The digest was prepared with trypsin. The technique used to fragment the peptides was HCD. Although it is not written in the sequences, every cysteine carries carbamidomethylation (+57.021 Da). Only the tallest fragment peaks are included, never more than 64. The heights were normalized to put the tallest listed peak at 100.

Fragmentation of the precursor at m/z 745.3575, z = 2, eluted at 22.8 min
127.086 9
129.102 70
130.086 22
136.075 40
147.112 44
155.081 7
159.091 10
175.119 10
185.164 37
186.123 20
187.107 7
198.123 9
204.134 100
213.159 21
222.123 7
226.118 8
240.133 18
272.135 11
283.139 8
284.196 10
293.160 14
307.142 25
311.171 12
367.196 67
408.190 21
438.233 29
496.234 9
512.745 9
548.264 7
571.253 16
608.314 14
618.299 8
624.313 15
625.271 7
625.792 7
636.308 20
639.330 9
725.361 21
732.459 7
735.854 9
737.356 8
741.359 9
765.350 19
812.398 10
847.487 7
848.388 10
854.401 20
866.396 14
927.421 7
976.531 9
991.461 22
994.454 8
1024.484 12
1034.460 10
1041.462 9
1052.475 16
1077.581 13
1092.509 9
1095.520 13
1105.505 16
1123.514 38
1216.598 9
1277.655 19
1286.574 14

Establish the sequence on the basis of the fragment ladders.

The neutral mass of the precursor (m/z 745.3575, 2+) is 1488.700 Da.

Reading the y ions from the C-terminus, with water plus a proton (19.018) as the start:
y1 147.112: +128.094 = K
y2 204.134: +57.022 = G
y3 367.196: +163.062 = Y
y4 438.233: +71.037 = A
y5 624.313: +186.080 = W
y6 725.361: +101.048 = T
y7 854.401: +129.040 = E
y8 991.461: +137.060 = H
y9 1092.509: +101.048 = T
Delta mass, final y ion to intact peptide (MH+): 397.20 = a stretch that the mass alone does not identify

b ladder, starting at 1.007 for a proton, read from the N-terminus:
b(n) 240.133: +239.126 = a stretch that the mass alone does not identify
b(n) 311.171: +71.038 = A
b(n) 636.308: +325.137 = a stretch that the mass alone does not identify
b(n) 765.350: +129.042 = E
b(n) 866.396: +101.046 = T
b(n) 1052.475: +186.079 = W
b(n) 1123.514: +71.039 = A
b(n) 1286.574: +163.060 = Y
End of the b ladder to MH+ - H2O: 185.12 = a gap (could be G + K, in either order)

Joining the ladders at b 311.171 and y 1092.509: 87.03 = S

So far the sequence reads [239.126]ASTHETWAYGK, with masses in place of the unread parts.

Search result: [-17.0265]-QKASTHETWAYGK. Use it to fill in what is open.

The gap of 239.126 is [-17.0265]-QK, calculated 239.127.
Peptide mass: 1488.700 Da (calculated).

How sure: confident, 99%
Interpreted peaks:
| m/z | ion |
|---|---|
| 204.134 | y2+ |
| 129.102 | y1-H2O+ |
| 367.196 | y3+ |
| 147.112 | y1+ |
| 136.075 | Y immonium |
| 1123.514 | b10+ |
| 438.233 | y4+ |
| 130.086 | y1-NH3+ |
| 991.461 | y8+ |
| 725.361 | y6+ |
| 854.401 | y7+ |
| 186.123 | y2-H2O+ |
| 636.308 | b6+ |
| 765.350 | b7+ |
| 240.133 | b2+ |
| 1052.475 | b9+ |
| 1105.505 | b10-H2O+ |
| 624.313 | y5+ |
| 293.160 | b3-H2O+ |
| 1286.574 | b11+ |
| 608.314 | a6+ |
| 866.396 | b8+ |
| 1095.520 | a10+ |
| 311.171 | b3+ |
| 1024.484 | a9+ |
| 159.091 | W immonium |
| 848.388 | b8-H2O+ |
| 1034.460 | b9-H2O+ |
| 496.234 | y8++ |
| 1092.509 | y9+ |
| 618.299 | b6-H2O+ |
| 737.356 | a7+ |
| 222.123 | b2-H2O+ |
| 625.792 | y11++ |
| 187.107 | y2-NH3+ |